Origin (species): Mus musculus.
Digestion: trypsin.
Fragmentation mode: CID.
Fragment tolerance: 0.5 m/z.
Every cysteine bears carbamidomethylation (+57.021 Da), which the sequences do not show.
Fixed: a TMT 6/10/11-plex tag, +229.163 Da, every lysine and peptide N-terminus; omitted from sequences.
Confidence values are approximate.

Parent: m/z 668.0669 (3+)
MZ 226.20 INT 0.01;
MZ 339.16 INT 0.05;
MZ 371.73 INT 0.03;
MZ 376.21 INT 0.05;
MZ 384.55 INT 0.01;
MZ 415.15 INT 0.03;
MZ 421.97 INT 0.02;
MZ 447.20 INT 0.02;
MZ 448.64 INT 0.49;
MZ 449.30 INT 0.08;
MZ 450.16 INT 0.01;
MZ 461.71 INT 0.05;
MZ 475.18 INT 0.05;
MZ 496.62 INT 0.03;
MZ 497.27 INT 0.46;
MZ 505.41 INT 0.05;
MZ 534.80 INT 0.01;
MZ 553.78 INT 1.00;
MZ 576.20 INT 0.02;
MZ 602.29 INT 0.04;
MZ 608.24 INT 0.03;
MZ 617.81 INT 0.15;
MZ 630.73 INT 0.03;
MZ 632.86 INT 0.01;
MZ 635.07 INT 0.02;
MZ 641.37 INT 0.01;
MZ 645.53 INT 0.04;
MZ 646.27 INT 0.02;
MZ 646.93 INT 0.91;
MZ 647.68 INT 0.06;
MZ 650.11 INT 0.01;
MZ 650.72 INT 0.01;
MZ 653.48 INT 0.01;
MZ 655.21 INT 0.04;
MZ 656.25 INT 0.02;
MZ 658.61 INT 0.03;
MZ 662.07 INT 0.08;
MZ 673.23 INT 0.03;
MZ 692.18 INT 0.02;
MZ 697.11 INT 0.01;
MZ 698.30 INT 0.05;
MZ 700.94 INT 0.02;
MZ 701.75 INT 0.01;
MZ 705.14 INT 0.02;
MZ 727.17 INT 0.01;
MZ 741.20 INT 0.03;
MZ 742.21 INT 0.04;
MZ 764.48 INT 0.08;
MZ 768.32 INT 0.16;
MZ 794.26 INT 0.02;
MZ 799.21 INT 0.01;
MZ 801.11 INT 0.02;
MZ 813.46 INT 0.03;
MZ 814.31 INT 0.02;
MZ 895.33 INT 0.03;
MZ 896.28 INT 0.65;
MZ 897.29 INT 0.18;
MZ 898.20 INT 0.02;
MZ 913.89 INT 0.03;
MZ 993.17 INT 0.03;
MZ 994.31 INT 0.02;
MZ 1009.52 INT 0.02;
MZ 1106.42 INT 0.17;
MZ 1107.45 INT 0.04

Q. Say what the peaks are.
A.
mz,ion
376.21,y1+
475.18,y2+
742.21,y5+
371.73,y5++
896.28,y7+
448.64,y7++
1009.52,y8+
617.81,y11++
415.15,b3+
768.32,b7+
461.71,b9++
497.27,b10++
1106.42,b11+
553.78,b11++
602.29,b12++
630.73,b13++
764.48,b16++
662.07,precursor-H2O+++
897.29,y7+ iso1
1107.45,b11+ iso1

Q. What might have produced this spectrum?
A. {"GGAPGQAPGALPGPGLVK": 0.99}

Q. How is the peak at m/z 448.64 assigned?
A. m/z 448.64 represents y7++, namely the last 7 residues (PGPGLVK), charge 2+.